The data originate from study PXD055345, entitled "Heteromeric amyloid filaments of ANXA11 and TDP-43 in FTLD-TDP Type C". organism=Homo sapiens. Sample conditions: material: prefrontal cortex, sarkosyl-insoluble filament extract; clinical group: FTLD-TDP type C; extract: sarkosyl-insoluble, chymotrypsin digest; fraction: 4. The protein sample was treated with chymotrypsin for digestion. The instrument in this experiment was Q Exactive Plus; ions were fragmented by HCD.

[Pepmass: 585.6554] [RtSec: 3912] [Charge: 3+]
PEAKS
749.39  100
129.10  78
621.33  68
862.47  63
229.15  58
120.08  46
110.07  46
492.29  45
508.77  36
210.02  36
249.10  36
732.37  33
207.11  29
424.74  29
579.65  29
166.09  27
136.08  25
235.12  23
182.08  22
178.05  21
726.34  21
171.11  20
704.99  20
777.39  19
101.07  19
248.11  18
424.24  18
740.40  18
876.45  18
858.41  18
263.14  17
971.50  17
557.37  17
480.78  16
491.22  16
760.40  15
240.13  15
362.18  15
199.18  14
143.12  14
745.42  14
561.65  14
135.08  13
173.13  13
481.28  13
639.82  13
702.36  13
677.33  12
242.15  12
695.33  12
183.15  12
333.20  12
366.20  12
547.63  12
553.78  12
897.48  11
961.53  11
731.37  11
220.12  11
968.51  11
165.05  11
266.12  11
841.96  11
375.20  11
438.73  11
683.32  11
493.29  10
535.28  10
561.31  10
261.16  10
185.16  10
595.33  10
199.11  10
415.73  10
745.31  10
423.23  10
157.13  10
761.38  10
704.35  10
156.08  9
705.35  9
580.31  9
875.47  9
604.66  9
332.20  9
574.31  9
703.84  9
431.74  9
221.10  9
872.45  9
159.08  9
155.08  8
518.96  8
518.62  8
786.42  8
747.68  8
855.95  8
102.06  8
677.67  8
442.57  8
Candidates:
#1 QHLEKSAVLQEARVF (very high)
Bonds covered: 7 of 14
Order taken from the database: Q1-H2, L3-A7, A12-V14
Matched peaks: [(749.39, "y6"), (621.33, "y5"), (862.47, "y7"), (120.08, "immonium F"), (110.07, "immonium H"), (492.29, "y4"), (249.10, "b2-17"), (732.37, "y6-17"), (579.65, "precursor-18(3+)"), (166.09, "y1"), (171.11, "internal AV"), (777.39, "b7-17"), (101.07, "a1"), (248.11, "b2-18"), (876.45, "b8-17"), (491.22, "b4-17"), (362.18, "b3-17"), (143.12, "internal AV-28"), (745.42, "y13(2+)"), (481.28, "y8(2+)"), (242.15, "internal LQ"), (366.20, "y6-18(2+)"), (266.12, "b2"), (375.20, "y6(2+)"), (438.73, "b8-17(2+)"), (423.23, "y7-17(2+)"), (875.47, "b8-18"), (431.74, "y7(2+)"), (159.08, "internal SA"), (102.06, "immonium E")]